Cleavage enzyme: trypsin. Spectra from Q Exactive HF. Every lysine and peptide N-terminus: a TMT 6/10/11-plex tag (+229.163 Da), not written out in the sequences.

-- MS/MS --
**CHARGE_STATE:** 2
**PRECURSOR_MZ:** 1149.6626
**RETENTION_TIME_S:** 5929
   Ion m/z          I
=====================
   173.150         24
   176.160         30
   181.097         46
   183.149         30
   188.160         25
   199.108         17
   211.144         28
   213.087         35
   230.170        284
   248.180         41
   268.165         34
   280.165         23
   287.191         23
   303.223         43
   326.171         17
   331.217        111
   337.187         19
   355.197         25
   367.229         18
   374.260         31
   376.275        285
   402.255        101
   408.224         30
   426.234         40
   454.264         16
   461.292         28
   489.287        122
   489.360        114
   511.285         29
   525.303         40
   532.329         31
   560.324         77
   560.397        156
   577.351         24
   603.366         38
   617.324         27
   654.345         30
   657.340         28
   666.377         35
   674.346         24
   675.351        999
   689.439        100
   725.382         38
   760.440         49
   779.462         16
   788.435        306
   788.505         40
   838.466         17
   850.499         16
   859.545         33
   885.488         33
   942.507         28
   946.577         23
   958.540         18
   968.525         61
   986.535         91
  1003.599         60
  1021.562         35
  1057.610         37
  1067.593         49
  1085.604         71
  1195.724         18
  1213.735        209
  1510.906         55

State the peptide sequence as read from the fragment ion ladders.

The 2+ precursor ion, m/z 1149.6626, has neutral mass 2297.311 Da.

Beginning at water plus a proton (19.018), read the y ions from the C-terminus:
y1 376.275: +357.257 = K(+229.16)
y2 489.360: +113.085 = L/I
y3 560.397: +71.037 = A
y4 689.439: +129.042 = E
y5 788.505: +99.066 = V
y6 859.545: +71.040 = A
y7 946.577: +87.032 = S
y8 1003.599: +57.022 = G
y10 1213.735: +210.136 = a gap that may be L/I + P (this step gives no order)
y? 1510.906: +297.171 = an open gap
From the last y ion up to MH+: 787.41 = an open gap

We read the b series from the N-terminus, starting from a proton (1.007):
b1 331.217: +330.210 = T with the terminal +229.16
b2 402.255: +71.038 = A
b3 489.287: +87.032 = S
b4 560.324: +71.037 = A
b5 675.351: +115.027 = D
b6 788.435: +113.084 = L/I
b7 885.488: +97.053 = P
b8 986.535: +101.047 = T
b9 1085.604: +99.069 = V

These steps get as far as TASADLPTV[210.136 Da]GSAVEALK, leaving the gaps open. L = Leu or Ile.

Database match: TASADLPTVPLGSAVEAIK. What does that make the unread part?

210.136: PL, 210.137 by calculation
The peptide's calculated mass is 2297.325 Da.

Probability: 0.99
Fragment annotation: {"376.275": "y1", "489.360": "y2", "560.397": "y3", "689.439": "y4", "788.505": "y5", "859.545": "y6", "946.577": "y7", "1003.599": "y8", "1213.735": "y10", "1510.906": "y13", "331.217": "b1", "402.255": "b2", "489.287": "b3", "560.324": "b4", "675.351": "b5", "788.435": "b6", "885.488": "b7", "986.535": "b8", "1085.604": "b9", "1195.724": "y10-18", "657.340": "b5-18", "968.525": "b8-18", "1067.593": "b9-18", "303.223": "a1", "374.260": "a2", "461.292": "a3", "532.329": "a4", "760.440": "a6", "958.540": "a8", "1057.610": "a9", "181.097": "int. PT-18", "183.149": "int. LP-28", "199.108": "int. PT", "211.144": "int. LP", "268.165": "int. PLG", "326.171": "int. DLP", "355.197": "int. PLGS", "426.234": "int. PLGSA", "525.303": "int. PLGSAV", "230.170": "whole tag"}